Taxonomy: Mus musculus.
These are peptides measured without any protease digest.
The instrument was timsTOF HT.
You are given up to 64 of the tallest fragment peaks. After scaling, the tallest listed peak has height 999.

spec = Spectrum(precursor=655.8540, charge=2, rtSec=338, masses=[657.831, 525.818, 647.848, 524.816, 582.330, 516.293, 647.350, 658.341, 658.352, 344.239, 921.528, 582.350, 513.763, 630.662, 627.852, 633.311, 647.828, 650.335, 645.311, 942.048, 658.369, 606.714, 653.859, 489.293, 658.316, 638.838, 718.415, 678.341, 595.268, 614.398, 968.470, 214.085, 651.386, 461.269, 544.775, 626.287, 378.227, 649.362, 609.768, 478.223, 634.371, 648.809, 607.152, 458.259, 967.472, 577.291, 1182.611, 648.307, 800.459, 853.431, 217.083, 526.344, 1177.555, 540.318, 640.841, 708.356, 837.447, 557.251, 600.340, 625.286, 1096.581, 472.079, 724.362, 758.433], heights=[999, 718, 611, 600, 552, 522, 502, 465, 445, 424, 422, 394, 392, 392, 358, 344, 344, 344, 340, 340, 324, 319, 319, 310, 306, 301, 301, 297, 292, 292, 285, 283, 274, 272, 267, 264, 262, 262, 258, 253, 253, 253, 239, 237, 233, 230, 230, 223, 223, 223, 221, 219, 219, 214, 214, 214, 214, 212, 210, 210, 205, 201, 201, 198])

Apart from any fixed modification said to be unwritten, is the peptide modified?
Modifications to report: none.

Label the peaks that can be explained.
b3 = 344.24, b7-18(2+) = 378.23, b9-17(2+) = 516.29, b9(2+) = 524.82, b10(2+) = 582.33, y5 = 625.29, p-17(2+) = 647.35, p-17(2+) 13C = 647.85, y6 = 724.36, y8 = 967.47, y8 13C = 968.47, y10 = 1182.61

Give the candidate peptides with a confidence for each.
KSKDKVSFKDE
Conf.: 95%
Alternative assignments: none in contention

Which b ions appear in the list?
b3, b9 and b10.

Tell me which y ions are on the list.
y5, y6, y8 and y10.

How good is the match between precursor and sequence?
The calculated m/z equals 655.8512; accordingly, the error equals +4.3 ppm.